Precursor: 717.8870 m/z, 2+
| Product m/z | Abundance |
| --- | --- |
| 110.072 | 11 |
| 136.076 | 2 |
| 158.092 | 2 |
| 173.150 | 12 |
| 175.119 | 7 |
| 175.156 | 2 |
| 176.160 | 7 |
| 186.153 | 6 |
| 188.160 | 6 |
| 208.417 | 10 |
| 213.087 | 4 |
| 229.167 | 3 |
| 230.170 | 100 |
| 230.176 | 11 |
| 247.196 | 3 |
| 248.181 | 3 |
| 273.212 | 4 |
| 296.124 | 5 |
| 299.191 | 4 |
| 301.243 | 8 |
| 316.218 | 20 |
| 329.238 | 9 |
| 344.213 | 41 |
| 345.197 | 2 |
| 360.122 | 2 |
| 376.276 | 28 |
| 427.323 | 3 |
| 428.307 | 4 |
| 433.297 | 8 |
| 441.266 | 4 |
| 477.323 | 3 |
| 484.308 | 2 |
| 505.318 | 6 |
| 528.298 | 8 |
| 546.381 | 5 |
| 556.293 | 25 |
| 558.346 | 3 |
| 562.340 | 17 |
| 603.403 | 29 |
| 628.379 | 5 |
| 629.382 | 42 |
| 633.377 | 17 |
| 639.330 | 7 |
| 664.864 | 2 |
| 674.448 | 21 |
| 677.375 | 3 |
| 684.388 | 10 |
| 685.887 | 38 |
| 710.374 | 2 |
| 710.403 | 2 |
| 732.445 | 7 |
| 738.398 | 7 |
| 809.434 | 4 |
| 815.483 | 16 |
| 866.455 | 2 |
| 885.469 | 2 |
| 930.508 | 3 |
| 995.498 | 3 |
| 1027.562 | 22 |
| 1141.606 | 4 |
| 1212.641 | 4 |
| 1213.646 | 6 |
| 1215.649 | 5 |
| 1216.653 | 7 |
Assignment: (tmt)-NPDM(ox)VAGEK(tmt)
Confidence: 0.99
Chemical formula: C55[13C]8H105N13[15N]2O20S; Mass error: +0.3 ppm; Bonds covered: 8 of 8; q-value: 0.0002; Source protein: Eukaryotic translation initiation factor 2 subunit 2 (EIF2S2, P20042); Location: 191-199; Neutral mass: 1433.759 Da; Order taken from the database: none
Interpreted peaks: 376.28 is y1, 505.32 is y2, 562.34 is y3, 633.38 is y4, 732.45 is y5, 344.21 is b1, 441.27 is b2, 556.29 is b3, 815.48 is y6-CH4SO, 930.51 is y7-CH4SO, 1027.56 is y8-CH4SO, 639.33 is b4-CH4SO, 738.40 is b5-CH4SO, 809.43 is b6-CH4SO, 866.46 is b7-CH4SO, 995.50 is b8-CH4SO, 316.22 is a1, 528.30 is a3, 685.89 is p-CH4SO++, 360.12 is int(PDM(ox)), 230.17 is intact tag

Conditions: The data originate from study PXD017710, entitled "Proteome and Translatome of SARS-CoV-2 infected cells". The biological material was derived from Homo sapiens. Conditions of this sample: run type: fraction series; material: cells; fraction: 3. The sample was digested using trypsin. Tandem mass spectra were obtained on Q Exactive HF by means of HCD fragmentation.